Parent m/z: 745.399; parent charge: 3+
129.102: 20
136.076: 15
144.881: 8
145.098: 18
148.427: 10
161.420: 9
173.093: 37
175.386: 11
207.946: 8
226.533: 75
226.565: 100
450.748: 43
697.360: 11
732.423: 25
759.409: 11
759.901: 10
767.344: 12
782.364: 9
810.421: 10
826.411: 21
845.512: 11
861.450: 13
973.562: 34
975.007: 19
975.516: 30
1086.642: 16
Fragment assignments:
145.098: a2
173.093: b2
732.423: y7
759.409: y15++
845.512: y8
973.562: y9
975.007: y20++
975.516: y20++ isotope
1086.642: y10
Candidate sequences:
* TAIGTATTGSSEAIQLGGLAMKR: 90%
Modifications: none
Calculated monoisotopic mass: 2233.1736 Da
Explained intensity: 34%
Backbone bonds with an ion: 7 of 22
Peptide ends: one end was not made by the enzyme
Order not fixed by the main ion series: T1-A2, G4-T8, G9-A13, G17-R23

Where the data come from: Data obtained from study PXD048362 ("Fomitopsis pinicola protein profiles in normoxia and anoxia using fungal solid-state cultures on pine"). Organism(s): Fomitopsis pinicola. Peptides were produced with trypsin as the protease. Tandem mass spectra were obtained on Orbitrap Exploris 480.